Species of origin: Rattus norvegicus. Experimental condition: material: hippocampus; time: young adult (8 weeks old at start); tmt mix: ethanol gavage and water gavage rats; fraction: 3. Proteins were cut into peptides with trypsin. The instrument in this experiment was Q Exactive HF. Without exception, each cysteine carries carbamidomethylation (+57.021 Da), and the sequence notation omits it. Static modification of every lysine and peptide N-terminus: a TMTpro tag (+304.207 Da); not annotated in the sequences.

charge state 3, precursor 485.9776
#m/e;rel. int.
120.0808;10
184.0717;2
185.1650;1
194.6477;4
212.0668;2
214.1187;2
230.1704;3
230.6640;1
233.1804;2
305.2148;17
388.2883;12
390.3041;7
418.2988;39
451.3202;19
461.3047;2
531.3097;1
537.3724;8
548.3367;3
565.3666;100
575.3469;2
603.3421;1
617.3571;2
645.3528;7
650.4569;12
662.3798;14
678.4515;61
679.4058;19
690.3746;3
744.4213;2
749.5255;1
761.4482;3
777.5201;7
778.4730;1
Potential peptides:
1. LFLVNNK, probability 99%
PTMs: only the fixed ones; Error: +0.2 ppm; Bonds covered: 5 of 6
Identified fragments: 120.0808 -> immonium F, 214.1187 -> int(VN), 305.2148 -> intact tag, 390.3041 -> a1, 418.2988 -> b1, 451.3202 -> y1, 537.3724 -> a2, 548.3367 -> y2-NH3, 565.3666 -> b2, 650.4569 -> a3, 662.3798 -> y3-NH3, 678.4515 -> b3, 679.4058 -> y3, 749.5255 -> a4, 761.4482 -> y4-NH3, 777.5201 -> b4, 778.4730 -> y4